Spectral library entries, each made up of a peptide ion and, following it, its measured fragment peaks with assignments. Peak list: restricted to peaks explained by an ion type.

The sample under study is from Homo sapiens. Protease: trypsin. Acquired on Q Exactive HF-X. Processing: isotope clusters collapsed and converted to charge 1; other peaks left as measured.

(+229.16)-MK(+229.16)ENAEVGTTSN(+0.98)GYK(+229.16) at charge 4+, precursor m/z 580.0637
102.055 3 "Imm-E"
136.076 14 "Imm-Y"
230.171 16 "intact tag"
376.276 43 "y1"
539.340 19 "y2"
596.361 21 "y3"
711.389 17 "y4"
780.409 4 "y5-H2O"
798.421 8 "y5"
847.512 5 "b3"
961.555 15 "b4"
1004.597 10 "a5"
1032.592 24 "b5"
1133.641 23 "a6"
1161.635 100 "b6"
1232.708 7 "a7"
1260.704 26 "b7"
1317.725 36 "b8"
1390.780 6 "a9"
1400.763 18 "b9-H2O"
1418.774 9 "b9"
1501.810 7 "b10-H2O"
P(correct): 99%

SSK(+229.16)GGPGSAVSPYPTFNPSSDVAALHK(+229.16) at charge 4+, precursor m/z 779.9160
110.071 13 "Imm-H"
136.076 20 "Imm-Y"
171.113 12 "internal AV"
185.092 10 "internal SP"
199.108 13 "internal PT"
230.170 66 "intact tag"
233.129 22 "internal PY-CO"
261.121 14 "internal PY"
376.276 53 "y1"
460.219 21 "internal PTFN"
513.335 55 "y2"
626.418 19 "y3"
646.373 17 "b5"
697.456 21 "y4"
768.495 26 "y5"
867.563 10 "y6"
869.469 13 "b8-H2O"
887.479 14 "b8"
930.525 11 "a9"
940.506 22 "b9-H2O"
958.517 30 "b9"
1029.594 10 "a10"
1057.587 13 "b10"
1144.618 22 "b11"
1253.706 100 "y10"
1367.749 26 "y11"
1514.819 12 "y12"
1712.919 52 "y14"
P(correct): 99%

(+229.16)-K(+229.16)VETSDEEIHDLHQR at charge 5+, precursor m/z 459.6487
102.055 37 "Imm-E"
110.071 100 "Imm-H"
175.119 74 "y1"
230.171 96 "intact tag"
294.218 22 "b1^2+"
303.178 17 "y2"
440.236 26 "y3"
553.321 29 "y4"
658.503 19 "a2"
668.348 39 "y5"
686.497 28 "b2"
805.407 95 "y6"
815.540 71 "b3"
916.589 24 "b4"
1118.646 80 "b6"
P(correct): 99%